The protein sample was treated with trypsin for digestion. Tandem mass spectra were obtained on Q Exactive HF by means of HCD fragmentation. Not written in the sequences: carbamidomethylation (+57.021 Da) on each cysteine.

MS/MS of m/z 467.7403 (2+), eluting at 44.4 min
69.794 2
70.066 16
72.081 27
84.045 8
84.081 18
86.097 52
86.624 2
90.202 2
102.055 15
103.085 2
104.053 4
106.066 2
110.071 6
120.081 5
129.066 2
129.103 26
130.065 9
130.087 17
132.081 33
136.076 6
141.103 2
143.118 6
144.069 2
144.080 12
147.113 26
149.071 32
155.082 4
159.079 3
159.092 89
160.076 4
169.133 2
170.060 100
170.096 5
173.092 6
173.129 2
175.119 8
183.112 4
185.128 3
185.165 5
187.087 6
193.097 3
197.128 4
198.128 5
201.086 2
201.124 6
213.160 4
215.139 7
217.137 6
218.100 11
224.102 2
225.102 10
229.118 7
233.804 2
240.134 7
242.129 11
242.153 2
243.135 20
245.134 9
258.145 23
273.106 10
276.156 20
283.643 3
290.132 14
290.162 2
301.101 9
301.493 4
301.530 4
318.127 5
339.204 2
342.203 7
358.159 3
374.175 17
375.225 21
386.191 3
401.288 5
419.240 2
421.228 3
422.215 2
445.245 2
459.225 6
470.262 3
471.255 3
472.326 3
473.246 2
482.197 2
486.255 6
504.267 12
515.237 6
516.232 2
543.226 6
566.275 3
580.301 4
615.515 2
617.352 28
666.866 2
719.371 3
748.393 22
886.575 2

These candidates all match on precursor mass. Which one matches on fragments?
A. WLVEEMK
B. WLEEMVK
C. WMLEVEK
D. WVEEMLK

The peptide is WMLEVEK (C). The counts of b and y ions that match are 2 for A, 2 for B, 7 for C and 2 for D.

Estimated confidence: very strong
Interpreted peaks: immonium V at 72.081, immonium E-H2O at 84.045, immonium K-NH3 at 84.081, immonium L/I at 86.097, immonium E at 102.055, immonium M at 104.053, y1-H2O+ at 129.103, y1-NH3+ at 130.087, y1+ at 147.113, immonium W at 159.092, y2-H2O+ at 258.145, y2+ at 276.156, a2+ at 290.132, b2+ at 318.127, int. LEV at 342.203, int. EVE at 358.159, int. MLE at 374.175, y3+ at 375.225, prec-NH3++ at 459.225, int. MLEV at 473.246, y4-H2O+ at 486.255, y4+ at 504.267, y5+ at 617.352, y6+ at 748.393